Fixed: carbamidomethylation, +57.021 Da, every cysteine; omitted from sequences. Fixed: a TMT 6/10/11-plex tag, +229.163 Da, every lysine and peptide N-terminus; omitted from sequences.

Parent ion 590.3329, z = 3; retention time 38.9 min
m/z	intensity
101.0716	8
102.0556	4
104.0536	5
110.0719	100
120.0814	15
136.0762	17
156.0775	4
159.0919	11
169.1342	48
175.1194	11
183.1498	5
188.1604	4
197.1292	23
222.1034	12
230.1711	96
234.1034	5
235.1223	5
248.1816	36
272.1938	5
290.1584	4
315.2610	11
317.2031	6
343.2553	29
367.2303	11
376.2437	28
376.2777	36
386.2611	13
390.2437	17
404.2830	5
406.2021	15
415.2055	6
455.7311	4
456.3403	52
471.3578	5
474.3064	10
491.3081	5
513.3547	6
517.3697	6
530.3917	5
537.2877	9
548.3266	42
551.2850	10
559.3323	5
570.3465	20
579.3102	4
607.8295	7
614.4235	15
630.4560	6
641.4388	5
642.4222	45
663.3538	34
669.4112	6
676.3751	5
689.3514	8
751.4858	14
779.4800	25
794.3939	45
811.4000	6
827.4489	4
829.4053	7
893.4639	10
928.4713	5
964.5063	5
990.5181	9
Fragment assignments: 110.0719 imm(H), 230.1711 tag ion, 456.3403 b(2), 169.1342 int. PV-CO, 794.3939 y(5), 642.4222 b(3), 548.3266 y(3), 376.2777 y(1), 663.3538 y(4), 343.2553 b(1), 779.4800 b(4), 197.1292 int. PV, 390.2437 b(4) 2+, 614.4235 a(3), 751.4858 a(4), 315.2610 a(1), 159.0919 imm(W), 893.4639 y(6), 990.5181 y(7), 104.0536 imm(M), 235.1223 int. HP, 491.3081 y(2)
Candidates, best first:
  LLWHPVMN(+0.98)GDK (almost certain)
Precursor mass error: +1.2 ppm
Bond coverage: 10 of 10
From protein: Myoferlin (MYOF, Q9NZM1)
Residues: 1248-1258
Taxon: Homo sapiens
Precursor neutral mass: 1767.977 Da

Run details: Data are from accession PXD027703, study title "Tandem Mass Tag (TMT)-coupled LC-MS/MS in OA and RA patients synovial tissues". The material is from Homo sapiens. Recorded for this sample: run type: fraction series; material: synovial tissue; mixed groups: rheumatoid arthritis pools and osteoarthritis pools; extract: high pH reversed-phase peptide fraction. Protein cleavage by trypsin. The mass spectrometer used was Q Exactive, with HCD as the fragmentation method.